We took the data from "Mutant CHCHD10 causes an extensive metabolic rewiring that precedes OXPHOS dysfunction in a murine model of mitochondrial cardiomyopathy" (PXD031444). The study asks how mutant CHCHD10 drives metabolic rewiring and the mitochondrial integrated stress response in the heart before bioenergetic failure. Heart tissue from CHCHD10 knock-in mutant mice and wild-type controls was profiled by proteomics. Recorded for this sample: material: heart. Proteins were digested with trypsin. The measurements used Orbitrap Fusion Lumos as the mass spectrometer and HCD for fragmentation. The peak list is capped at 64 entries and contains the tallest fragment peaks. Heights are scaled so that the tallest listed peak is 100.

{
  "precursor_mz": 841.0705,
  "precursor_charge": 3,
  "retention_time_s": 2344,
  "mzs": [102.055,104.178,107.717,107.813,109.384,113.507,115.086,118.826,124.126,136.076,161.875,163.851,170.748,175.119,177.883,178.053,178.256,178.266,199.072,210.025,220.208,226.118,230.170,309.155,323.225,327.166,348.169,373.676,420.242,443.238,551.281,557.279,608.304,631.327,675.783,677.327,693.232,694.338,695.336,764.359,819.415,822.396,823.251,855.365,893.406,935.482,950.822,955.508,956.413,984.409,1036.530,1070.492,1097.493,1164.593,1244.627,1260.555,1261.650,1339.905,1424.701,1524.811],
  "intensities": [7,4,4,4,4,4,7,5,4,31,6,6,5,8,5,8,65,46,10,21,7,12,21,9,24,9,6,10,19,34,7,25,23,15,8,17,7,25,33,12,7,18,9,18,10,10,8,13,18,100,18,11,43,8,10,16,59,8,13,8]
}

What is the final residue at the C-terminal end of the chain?
Arginine, symbol R.

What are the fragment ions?
y1+ 175.12 | y4+ 443.24 | y5+ 557.28 | y6+ 694.34 | y7+ 822.40 | y8+ 935.48 | y9+ 1036.53 | y10+ 1164.59 | y11+ 1261.65 | y11++ 631.33 | y12+ 1424.70 | b1+ 420.24 | b2+ 551.28 | b3+ 608.30 | b4+ 695.34 | b5+ 855.37 | b6+ 984.41 | b7+ 1097.49 | b8+ 1260.56 | b4-H2O+ 677.33 | a6+ 956.41 | PQ internal 226.12 | PQT-H2O internal 309.16 | PQT internal 327.17 | imm. E 102.06 | imm. Y 136.08

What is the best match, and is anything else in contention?
(+304.21)-DMGSC(+57.02)EIYPQTIQHNPNGR - very high

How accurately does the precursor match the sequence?
The error is +3.4 ppm relative to the theoretical m/z of 841.0676.

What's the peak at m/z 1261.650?
m/z 1261.650 corresponds to y11+, i.e. the last 11 residues (PQTIQHNPNGR), charge 1+.